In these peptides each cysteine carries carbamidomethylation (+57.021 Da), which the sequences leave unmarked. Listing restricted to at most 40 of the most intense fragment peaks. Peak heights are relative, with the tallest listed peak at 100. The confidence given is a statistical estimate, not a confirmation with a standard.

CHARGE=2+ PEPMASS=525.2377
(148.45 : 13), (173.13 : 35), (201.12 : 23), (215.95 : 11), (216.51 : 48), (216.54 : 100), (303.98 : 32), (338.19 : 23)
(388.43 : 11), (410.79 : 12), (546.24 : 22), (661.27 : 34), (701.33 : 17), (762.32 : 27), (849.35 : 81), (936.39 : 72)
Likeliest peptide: LSSTDCGGPR
Confidence: 99%
Mods: only the fixed ones
Formula: C40H68N14O17S
Precursor mass error: +0.1 ppm
Matched intensity: 52%
Bonds covered: 5 of 9
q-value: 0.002
Observed mass: 1048.461 Da
Stretches of unproven order: C6-R10
Annotated peaks: 849.35: y8; 936.39: y9; 173.13: a2; 661.27: y6; 762.32: y7; 201.12: b2; 546.24: y5

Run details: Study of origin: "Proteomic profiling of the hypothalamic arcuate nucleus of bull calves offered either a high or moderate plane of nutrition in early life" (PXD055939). The sample was sourced from Bos taurus. Sample conditions: material: hypothalamic arcuate nucleus. The peptides result from digestion with trypsin. Run on Q Exactive HF, fragmented with HCD.